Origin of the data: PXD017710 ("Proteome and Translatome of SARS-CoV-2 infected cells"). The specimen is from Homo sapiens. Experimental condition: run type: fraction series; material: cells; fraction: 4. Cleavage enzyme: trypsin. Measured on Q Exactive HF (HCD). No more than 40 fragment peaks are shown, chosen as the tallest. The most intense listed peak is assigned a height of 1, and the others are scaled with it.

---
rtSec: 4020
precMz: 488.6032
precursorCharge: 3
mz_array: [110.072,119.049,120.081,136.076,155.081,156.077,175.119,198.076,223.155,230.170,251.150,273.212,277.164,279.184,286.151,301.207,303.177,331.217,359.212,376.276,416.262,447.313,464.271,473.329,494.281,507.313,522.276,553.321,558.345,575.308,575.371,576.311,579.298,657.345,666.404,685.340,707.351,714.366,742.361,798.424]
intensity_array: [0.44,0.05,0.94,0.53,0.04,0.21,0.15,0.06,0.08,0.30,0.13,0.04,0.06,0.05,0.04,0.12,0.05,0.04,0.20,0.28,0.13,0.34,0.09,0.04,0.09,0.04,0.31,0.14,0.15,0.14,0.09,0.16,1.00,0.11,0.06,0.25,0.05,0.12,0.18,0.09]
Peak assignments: 376.276: y1, 447.313: y2, 575.371: y3, 301.207: b1, 464.271: b2, 579.298: b3, 742.361: b4, 558.345: y3-NH3, 273.212: a1, 714.366: a4, 120.081: immonium F, 136.076: immonium Y, 230.170: cleaved tag
Hits:
* [TMT6plex]-AYDYFQAK[TMT6plex] | 99%
PTMs: a TMT 6/10/11-plex tag on the N-terminus and a TMT 6/10/11-plex tag on K8
Formula: C64[13C]8H104N12[15N]2O18
Precursor error: +1.1 ppm
Matched intensity: 57%
Bond coverage: 7 of 7
Measured neutral mass: 1462.788 Da
Likely interfering peptide: [TMT6plex]-EYYLLHLQR (3+), giving 175.119: y1, 303.177: y2, 416.262: y3, 522.276: b2, 553.321: y4, 666.404: y5, 685.340: b3, 798.424: b4